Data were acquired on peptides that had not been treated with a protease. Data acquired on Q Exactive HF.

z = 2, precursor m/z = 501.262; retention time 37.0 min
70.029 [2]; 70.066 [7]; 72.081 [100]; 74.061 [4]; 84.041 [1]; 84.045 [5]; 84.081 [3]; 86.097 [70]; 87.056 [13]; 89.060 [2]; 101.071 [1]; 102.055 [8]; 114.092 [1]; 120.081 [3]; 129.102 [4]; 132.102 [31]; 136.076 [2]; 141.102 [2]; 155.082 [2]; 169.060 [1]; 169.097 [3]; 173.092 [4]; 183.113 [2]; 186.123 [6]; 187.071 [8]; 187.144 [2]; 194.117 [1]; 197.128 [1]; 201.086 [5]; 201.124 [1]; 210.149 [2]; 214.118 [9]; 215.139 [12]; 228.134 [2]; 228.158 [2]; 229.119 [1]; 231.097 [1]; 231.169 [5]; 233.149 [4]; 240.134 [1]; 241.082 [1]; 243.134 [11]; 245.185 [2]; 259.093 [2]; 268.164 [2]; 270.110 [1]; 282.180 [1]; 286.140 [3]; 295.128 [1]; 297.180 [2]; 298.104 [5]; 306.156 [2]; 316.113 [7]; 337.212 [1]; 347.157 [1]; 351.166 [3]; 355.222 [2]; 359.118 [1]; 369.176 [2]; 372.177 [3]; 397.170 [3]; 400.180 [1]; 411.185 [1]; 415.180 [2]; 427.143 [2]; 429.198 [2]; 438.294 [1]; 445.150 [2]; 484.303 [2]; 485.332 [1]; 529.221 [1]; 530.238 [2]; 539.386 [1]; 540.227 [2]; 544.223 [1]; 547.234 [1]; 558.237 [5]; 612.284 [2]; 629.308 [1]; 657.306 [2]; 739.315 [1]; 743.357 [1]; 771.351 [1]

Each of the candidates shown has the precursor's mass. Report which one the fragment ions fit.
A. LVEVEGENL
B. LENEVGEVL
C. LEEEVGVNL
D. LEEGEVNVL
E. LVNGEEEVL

D; LEEGEVNVL. Count the b and y ions that match: 1 for A, 4 for B, 4 for C, 8 for D and 3 for E.

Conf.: 0.99
Labelled peaks:
m/z 72.081: immonium V
m/z 84.045: immonium E-H2O
m/z 86.097: immonium L/I
m/z 87.056: immonium N
m/z 102.055: immonium E
m/z 114.092: y1-H2O+
m/z 132.102: y1+
m/z 169.060: EG-H2O internal
m/z 186.123: VN-CO internal
m/z 187.071: EG internal
m/z 201.124: EV-CO internal
m/z 214.118: VN internal
m/z 215.139: a2+
m/z 229.119: EV internal
m/z 231.097: EE-CO internal
m/z 231.169: y2+
m/z 241.082: EE-H2O internal
m/z 243.134: b2+
m/z 259.093: EE internal
m/z 286.140: GEV internal
m/z 298.104: EEG-H2O internal
m/z 316.113: EEG internal
m/z 372.177: b3+
m/z 400.180: GEVN internal
m/z 411.185: b4-H2O+
m/z 415.180: EGEV internal
m/z 429.198: b4+
m/z 540.227: b5-H2O+
m/z 558.237: b5+
m/z 657.306: b6+
m/z 743.357: a7+
m/z 771.351: b7+